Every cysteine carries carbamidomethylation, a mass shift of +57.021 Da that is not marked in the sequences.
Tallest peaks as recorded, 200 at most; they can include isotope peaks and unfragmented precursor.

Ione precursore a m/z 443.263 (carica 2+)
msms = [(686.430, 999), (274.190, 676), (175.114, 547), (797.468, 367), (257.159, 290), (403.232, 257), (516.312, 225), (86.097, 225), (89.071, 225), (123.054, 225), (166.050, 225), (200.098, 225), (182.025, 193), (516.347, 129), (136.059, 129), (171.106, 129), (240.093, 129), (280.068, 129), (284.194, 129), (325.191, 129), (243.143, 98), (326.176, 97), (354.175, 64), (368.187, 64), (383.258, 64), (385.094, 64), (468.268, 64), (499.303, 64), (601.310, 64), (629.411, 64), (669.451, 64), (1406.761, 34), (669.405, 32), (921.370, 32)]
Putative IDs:
- AQGLLEVR	99%
Modifications: none
Formula: C38H68N12O12
Monoisotopic mass: 884.5080 Da
Explained intensity: 66%
Neutral mass: 884.511 Da
Order taken from the database: A1-Q2
Identified fragments: 86.10 immonium L/I, 175.11 y1, 200.10 b2, 240.09 b3-17, 257.16 y2-17, 274.19 y2, 284.19 internal GLL, 403.23 y3, 499.30 y4-17, 516.31 y4, 629.41 y5, 669.41 y6-17, 686.43 y6, 797.47 y7-17

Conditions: Proteolysis was carried out with trypsin.